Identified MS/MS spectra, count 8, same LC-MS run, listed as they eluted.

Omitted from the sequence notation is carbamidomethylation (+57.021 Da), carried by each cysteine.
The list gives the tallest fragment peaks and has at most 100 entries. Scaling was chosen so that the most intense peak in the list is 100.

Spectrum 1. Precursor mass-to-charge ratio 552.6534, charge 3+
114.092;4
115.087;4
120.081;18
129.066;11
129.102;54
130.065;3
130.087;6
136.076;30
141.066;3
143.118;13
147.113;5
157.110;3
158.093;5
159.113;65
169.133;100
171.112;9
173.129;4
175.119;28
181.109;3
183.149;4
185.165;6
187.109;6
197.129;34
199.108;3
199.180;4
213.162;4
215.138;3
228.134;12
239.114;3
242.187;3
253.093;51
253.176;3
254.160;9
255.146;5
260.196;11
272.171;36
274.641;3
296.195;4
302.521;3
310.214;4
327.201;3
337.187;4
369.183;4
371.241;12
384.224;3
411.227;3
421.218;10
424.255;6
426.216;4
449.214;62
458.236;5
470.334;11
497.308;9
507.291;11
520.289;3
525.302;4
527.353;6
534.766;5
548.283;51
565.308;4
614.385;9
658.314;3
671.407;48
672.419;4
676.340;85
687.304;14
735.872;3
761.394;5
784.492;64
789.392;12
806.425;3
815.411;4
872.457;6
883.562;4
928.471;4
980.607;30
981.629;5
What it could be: {"HDPVVQPVLGSGPILK": "confident, 99%"}
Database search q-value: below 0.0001
Marked peaks: 129.10 (y1-H2O), 130.09 (y1-NH3), 143.12 (int(LG-CO)), 147.11 (y1), 169.13 (int(PV-CO)), 171.11 (int(LG)), 197.13 (int(PV)), 228.13 (int(VQ)), 242.19 (y2-H2O), 253.09 (b2), 260.20 (y2), 274.64 (b5 2+), 296.20 (int(PVV)), 310.21 (int(PVL)), 327.20 (y7-H2O 2+), 421.22 (a4), 424.26 (int(PVVQ)), 449.21 (b4), 470.33 (y4), 520.29 (a5), 527.35 (y5), 548.28 (b5), 565.31 (b11 2+), 614.39 (y6), 671.41 (y7), 676.34 (b6), 784.49 (y8), 872.46 (b8), 883.56 (y9), 980.61 (y10)

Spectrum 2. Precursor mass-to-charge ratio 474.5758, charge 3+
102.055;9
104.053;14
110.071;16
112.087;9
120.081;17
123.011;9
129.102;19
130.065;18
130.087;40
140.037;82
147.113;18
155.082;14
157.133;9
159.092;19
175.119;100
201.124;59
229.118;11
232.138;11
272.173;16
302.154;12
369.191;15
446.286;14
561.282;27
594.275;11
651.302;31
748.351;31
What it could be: {"KMLGMLPGMGQMK": "fairly confident, 90%"}
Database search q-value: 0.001
Marked peaks: 104.05 (immonium M), 129.10 (y1-H2O), 130.09 (y1-NH3), 147.11 (y1), 302.15 (int(MLG)), 561.28 (b5), 594.28 (y5), 651.30 (y6), 748.35 (y7)

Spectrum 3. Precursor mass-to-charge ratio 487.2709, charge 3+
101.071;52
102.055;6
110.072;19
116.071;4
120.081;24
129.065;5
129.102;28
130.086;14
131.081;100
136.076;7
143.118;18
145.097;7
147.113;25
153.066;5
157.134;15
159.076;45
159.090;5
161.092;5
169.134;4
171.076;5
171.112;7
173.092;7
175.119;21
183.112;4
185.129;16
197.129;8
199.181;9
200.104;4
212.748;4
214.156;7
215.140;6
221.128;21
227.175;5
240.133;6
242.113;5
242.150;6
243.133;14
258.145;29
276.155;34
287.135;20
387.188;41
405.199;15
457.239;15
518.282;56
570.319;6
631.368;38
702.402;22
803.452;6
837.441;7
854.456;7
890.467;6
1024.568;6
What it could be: {"SAQLGLSTAIIEEK": "confident, 99%"}
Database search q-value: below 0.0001
Marked peaks: 101.07 (immonium Q), 102.06 (immonium E), 129.10 (y1-H2O), 130.09 (y1-NH3), 131.08 (a2), 143.12 (int(LG-CO)), 145.10 (int(TA-CO)), 147.11 (y1), 157.13 (int(AI-CO)), 159.08 (b2), 171.11 (int(LG)), 173.09 (int(TA)), 185.13 (int(AI)), 199.18 (int(II-CO)), 200.10 (int(AQ)), 214.16 (int(QL-CO)), 215.14 (int(IE-CO)), 227.18 (int(II)), 242.15 (int(QL)), 243.13 (int(IE)), 258.15 (y2-H2O), 276.16 (y2), 287.14 (b3), 387.19 (y3-H2O), 405.20 (y3), 457.24 (b5), 518.28 (y4), 570.32 (b6), 631.37 (y5), 702.40 (y6), 803.45 (y7)

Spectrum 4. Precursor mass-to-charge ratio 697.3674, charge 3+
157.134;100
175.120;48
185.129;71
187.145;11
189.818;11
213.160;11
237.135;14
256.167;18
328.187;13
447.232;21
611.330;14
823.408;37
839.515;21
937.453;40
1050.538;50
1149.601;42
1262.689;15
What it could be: {"ALAEGATDVLVINPDAHIDR": "fairly confident, 90%"}
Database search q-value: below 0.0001
Marked peaks: 157.13 (a2), 175.12 (y1), 185.13 (b2), 213.16 (int(VL)), 256.17 (b3), 328.19 (int(DVL)), 611.33 (y5), 823.41 (y7), 937.45 (y8), 1050.54 (y9), 1149.60 (y10), 1262.69 (y11)

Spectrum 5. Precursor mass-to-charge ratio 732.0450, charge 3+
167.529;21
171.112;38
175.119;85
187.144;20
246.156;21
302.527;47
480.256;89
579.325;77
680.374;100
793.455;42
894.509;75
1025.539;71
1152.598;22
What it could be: {"VAPTGNVETTQAMTLTVYAAR": "fairly confident, 90%"}
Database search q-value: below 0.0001
Marked peaks: 171.11 (b2), 175.12 (y1), 246.16 (y2), 480.26 (y4), 579.33 (y5), 680.37 (y6), 793.46 (y7), 894.51 (y8), 1025.54 (y9)

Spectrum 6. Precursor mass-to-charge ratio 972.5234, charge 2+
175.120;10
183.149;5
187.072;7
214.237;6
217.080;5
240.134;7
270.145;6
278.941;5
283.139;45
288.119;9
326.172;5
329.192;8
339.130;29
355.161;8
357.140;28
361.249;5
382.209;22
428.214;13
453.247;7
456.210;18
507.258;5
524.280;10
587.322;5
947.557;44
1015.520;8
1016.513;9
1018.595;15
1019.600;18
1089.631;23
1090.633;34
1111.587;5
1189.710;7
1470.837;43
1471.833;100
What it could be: {"ADTSVPGQVAAPFSGVVTLK": "fairly confident, 90%"}
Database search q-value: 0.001
Marked peaks: 187.07 (b2), 240.13 (int(AAP)), 283.14 (int(PGQ)), 288.12 (b3), 357.14 (b4-H2O), 361.25 (y3), 382.21 (int(VPGQ)), 453.25 (int(PGQVA)), 456.21 (b5-H2O), 524.28 (int(PGQVAA)), 587.32 (int(PFSGVV)), 947.56 (y9), 1018.60 (y10), 1019.60 (y10 13C), 1089.63 (y11), 1470.84 (y15)

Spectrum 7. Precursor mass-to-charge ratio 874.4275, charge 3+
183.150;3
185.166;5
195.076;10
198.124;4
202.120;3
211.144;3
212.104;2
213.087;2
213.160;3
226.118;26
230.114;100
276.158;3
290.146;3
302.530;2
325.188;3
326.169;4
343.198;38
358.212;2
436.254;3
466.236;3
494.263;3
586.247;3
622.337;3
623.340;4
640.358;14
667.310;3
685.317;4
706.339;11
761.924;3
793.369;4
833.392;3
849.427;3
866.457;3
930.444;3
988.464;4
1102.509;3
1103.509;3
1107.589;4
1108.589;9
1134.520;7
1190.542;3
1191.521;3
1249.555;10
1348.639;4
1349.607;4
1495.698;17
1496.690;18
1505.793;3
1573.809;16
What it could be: {"TQLVSGDTGPAVFVDFGHSPDAFEK": "fairly confident, 90%"}
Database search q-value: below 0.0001
Marked peaks: 185.17 (int(LV-CO)), 202.12 (a2), 212.10 (b2-H2O), 213.09 (b2-NH3), 213.16 (int(LV)), 226.12 (int(GPA)), 230.11 (b2), 276.16 (y2), 325.19 (b3-H2O), 326.17 (b3-NH3), 343.20 (b3), 494.26 (y4), 706.34 (y6), 793.37 (y7), 833.39 (y15 2+), 930.44 (y8), 1134.52 (y10), 1249.56 (y11), 1348.64 (y12), 1495.70 (y13), 1496.69 (y13 13C)

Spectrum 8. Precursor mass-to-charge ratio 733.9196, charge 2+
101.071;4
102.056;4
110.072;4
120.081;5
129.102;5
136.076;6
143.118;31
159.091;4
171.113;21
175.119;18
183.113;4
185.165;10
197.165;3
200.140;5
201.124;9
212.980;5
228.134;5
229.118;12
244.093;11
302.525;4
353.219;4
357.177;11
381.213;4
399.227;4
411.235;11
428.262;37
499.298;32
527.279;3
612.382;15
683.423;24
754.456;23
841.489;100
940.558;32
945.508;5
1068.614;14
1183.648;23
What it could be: {"GILDQVSAALAPGVR": "confident, 99%"}
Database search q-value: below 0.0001
Marked peaks: 101.07 (immonium Q), 143.12 (a2), 171.11 (b2), 175.12 (y1), 200.14 (int(QV-CO)), 201.12 (int(LD-CO)), 228.13 (int(QV)), 229.12 (int(LD)), 244.09 (int(DQ)), 353.22 (int(ALAP)), 357.18 (int(LDQ)), 381.21 (b4-H2O), 399.23 (b4), 411.24 (y4-NH3), 428.26 (y4), 499.30 (y5), 527.28 (b5), 612.38 (y6), 683.42 (y7), 754.46 (y8), 841.49 (y9), 940.56 (y10), 1068.61 (y11), 1183.65 (y12)

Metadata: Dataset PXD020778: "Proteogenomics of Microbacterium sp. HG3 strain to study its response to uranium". Species: Microbacterium sp. The sample: strain: HG3. Cleaved with trypsin. These spectra were measured on Q Exactive HF.